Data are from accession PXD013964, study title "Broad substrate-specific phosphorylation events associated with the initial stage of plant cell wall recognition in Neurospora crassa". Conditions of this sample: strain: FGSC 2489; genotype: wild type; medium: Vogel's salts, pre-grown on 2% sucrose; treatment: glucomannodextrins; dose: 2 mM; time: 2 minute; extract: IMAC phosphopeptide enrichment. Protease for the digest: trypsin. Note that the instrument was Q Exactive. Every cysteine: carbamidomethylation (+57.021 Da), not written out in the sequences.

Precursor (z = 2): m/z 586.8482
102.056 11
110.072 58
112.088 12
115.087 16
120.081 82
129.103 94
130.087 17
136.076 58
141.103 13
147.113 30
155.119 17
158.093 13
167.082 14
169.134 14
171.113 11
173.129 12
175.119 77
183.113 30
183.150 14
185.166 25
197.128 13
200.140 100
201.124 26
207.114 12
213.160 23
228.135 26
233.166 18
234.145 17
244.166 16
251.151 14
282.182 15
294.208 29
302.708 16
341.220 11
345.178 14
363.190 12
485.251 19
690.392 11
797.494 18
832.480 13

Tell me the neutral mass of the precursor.
(m/z − 1.00728) × 2 = 1171.682 Da.

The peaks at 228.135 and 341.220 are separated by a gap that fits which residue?
Gap of 113.085 observed, consistent with residue mass 113.084 for leucine or isoleucine (L/I).

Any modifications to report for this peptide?
No, nothing to report.

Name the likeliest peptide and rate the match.
* NLLGLSLVESK | 99%

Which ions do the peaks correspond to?
mz,ion
147.11,y1+
234.15,y2+
363.19,y3+
832.48,y8+
228.14,b2+
341.22,b3+
129.10,y1-H2O+
130.09,y1-NH3+
345.18,y3-H2O+
200.14,a2+
102.06,imm E

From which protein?
Large ribosomal subunit protein bL12m (mrpl12, Q7RYV0), residues 130 to 140.

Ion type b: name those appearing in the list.
b2 and b3.

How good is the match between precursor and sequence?
Error +0.5 ppm vs. calculated m/z 586.8479.

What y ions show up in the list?
y1, y2, y3 and y8.